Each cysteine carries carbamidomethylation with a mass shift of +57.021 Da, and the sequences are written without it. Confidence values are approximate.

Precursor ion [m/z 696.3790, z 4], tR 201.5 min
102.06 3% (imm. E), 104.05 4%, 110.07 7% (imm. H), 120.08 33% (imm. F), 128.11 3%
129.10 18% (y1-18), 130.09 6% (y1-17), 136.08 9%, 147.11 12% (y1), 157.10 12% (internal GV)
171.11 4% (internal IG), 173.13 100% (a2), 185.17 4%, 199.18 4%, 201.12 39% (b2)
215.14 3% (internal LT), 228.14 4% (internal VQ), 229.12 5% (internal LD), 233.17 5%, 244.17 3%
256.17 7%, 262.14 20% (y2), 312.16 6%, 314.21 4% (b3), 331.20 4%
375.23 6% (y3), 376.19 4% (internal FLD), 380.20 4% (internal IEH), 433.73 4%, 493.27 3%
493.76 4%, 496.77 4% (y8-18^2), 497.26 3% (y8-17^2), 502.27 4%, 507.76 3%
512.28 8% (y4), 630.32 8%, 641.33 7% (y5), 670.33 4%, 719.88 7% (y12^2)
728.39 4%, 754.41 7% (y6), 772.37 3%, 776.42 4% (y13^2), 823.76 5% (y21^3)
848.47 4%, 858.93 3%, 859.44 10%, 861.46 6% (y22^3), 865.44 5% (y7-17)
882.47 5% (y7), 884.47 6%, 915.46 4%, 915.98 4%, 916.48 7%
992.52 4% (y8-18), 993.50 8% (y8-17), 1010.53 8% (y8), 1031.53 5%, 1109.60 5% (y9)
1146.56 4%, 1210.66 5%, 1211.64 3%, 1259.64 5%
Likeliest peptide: SLIGVRNENTFLDLTVQQIEHLN[+0.9840]K 0.99
Mods: deamidation on N23
Explained intensity: 72%
Cleavages seen: 13 of 23
Organism: Homo sapiens
Neutral mass: 2781.487 Da

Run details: The analysed material came from Homo sapiens. Experimental condition: method: Q Exactive, LC-MS/MS. Proteins were proteolysed with trypsin. The method of fragmentation was HCD.